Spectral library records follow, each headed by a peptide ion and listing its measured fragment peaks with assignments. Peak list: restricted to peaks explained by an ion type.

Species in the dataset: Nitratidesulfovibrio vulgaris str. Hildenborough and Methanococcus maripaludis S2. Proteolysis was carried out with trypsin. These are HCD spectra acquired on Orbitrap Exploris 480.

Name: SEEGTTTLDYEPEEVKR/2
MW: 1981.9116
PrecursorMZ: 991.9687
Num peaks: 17
175.120 22 y1
217.084 21 b2
504.194 12 b5
531.317 12 y4
587.228 18 b6-H2O
688.291 17 b7-H2O
740.376 17 y12^2
757.429 100 y6
819.396 26 y14^2
883.932 19 y15^2
886.465 41 y7
982.959 28 p-H2O^2
1049.536 70 y8
1164.552 91 y9
1277.646 52 y10
1378.688 40 y11
1479.727 31 y12
Certainty: secure, 99%

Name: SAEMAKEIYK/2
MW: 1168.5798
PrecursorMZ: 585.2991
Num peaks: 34
102.055 25 imm E
104.053 6 imm M
129.102 100 y1-H2O
130.086 52 y1-NH3
131.082 75 a2
136.076 81 imm Y
147.113 97 y1
159.077 78 b2
173.093 5 AE-CO internal
200.139 12 AK internal
201.088 7 AE internal
260.125 4 a3
288.119 55 b3
310.177 32 y2
332.193 7 y5-NH3^2
419.158 8 b4
423.262 13 y3
441.742 20 y7^2
442.264 8 AKEI internal
460.224 9 EMAK internal
490.198 11 b5
497.259 51 y8-H2O^2
506.264 40 y8^2
534.296 11 y4-H2O
541.782 34 y9^2
552.303 21 y4
680.400 30 y5
729.319 7 b7-H2O
747.333 31 b7
751.436 67 y6
860.420 33 b8
882.478 65 y7
993.509 11 y8-H2O
1011.521 59 y8
Certainty: secure, 99%